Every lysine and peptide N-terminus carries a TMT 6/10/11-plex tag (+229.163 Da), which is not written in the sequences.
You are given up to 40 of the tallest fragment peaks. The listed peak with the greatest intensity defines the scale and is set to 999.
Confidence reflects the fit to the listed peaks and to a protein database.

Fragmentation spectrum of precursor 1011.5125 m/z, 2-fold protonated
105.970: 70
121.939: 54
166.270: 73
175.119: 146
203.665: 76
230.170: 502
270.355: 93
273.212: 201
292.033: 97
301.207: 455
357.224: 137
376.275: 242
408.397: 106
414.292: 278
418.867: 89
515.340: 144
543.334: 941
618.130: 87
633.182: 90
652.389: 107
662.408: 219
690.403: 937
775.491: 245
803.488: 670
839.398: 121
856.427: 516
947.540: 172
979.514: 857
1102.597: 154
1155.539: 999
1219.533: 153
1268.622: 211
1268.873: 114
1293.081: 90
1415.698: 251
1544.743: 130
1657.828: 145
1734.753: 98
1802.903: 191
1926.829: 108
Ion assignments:
  175.119 y1
  1219.533 y10
  301.207 b1
  414.292 b2
  543.334 b3
  690.403 b4
  803.488 b5
  1102.597 b8
  357.224 y3-CH4SO
  856.427 y7-CH4SO
  1155.539 y10-CH4SO
  1268.622 y11-CH4SO
  1415.698 y12-CH4SO
  1544.743 y13-CH4SO
  1657.828 y14-CH4SO
  273.212 a1
  515.340 a3
  662.408 a4
  775.491 a5
  979.514 prec-CH4SO++
  230.170 cleaved tag
Candidates, best first:
- ALEFIPSDQQNEM[Oxidation]VR (prob. 99%)
Modified residues: oxidation on M13 | Share of listed intensity explained: 80% | Bond coverage: 7 of 14 | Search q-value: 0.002 | Residues the ladder does not order: P6-D8, Q9-V14

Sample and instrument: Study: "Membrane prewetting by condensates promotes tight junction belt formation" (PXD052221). Species: Canis lupus familiaris. Sample conditions: strain: MDCK-II. Protease for the digest: trypsin. Instrument used: Orbitrap Fusion Lumos.